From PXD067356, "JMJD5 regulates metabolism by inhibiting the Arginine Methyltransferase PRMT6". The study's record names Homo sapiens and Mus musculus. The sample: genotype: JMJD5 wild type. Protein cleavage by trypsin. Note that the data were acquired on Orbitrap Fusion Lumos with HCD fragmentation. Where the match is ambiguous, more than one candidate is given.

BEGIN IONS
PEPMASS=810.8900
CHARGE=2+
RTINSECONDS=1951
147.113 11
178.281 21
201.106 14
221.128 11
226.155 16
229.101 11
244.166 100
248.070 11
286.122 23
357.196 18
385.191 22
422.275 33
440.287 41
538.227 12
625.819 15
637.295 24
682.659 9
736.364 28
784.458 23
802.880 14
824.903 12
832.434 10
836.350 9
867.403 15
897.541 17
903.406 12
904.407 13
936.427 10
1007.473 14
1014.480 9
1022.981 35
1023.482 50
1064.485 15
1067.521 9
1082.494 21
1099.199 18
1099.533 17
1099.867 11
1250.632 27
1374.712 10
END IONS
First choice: SC(+57.02)SM(+15.99)NQLSSGIPVPK
Probability correct: 0.90
Also possible: none
Molecular formula: C66H113N19O24S2 | Mass error: +0.4 ppm | Explained intensity: 32% | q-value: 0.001 | Observed mass: 1619.765 Da | Order taken from the database: S1-C2, S3-Q6, S8-I11, P12-V13
Peak identities:
| m/z | ion |
|---|---|
| 147.113 | y1 |
| 244.166 | y2 |
| 440.287 | y4 |
| 784.458 | y8 |
| 897.541 | y9 |
| 248.070 | b2 |
| 226.155 | y2-H2O |
| 422.275 | y4-H2O |